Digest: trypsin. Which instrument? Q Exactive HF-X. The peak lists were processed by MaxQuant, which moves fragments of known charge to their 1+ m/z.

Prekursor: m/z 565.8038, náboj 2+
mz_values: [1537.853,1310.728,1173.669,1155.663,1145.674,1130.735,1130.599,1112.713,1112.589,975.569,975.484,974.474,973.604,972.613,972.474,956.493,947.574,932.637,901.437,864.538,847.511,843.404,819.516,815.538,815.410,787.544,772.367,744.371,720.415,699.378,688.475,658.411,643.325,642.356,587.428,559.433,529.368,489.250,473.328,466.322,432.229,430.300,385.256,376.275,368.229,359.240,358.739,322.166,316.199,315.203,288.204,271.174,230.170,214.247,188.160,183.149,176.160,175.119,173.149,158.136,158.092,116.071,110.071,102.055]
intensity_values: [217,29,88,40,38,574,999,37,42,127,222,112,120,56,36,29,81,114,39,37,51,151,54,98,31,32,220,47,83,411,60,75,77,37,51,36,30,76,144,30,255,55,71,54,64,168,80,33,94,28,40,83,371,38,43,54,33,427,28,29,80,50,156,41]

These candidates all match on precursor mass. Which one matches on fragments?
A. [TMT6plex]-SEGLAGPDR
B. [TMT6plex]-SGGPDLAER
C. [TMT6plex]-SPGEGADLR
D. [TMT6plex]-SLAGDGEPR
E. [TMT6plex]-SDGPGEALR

Option E: [TMT6plex]-SDGPGEALR.

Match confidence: secure, 99%
Peaks accounted for:
| m/z | ion |
|---|---|
| 175.119 | y1 |
| 288.204 | y2 |
| 359.240 | y3 |
| 642.356 | y6 |
| 699.378 | y7 |
| 432.229 | b2 |
| 489.250 | b3 |
| 643.325 | b5 |
| 772.367 | b6 |
| 843.404 | b7 |
| 956.493 | b8 |
| 158.092 | y1-NH3 |
| 271.174 | y2-NH3 |
| 744.371 | a6 |
| 815.410 | a7 |
| 1130.599 | precursor |
| 102.055 | imm(E) |
| 230.170 | whole tag |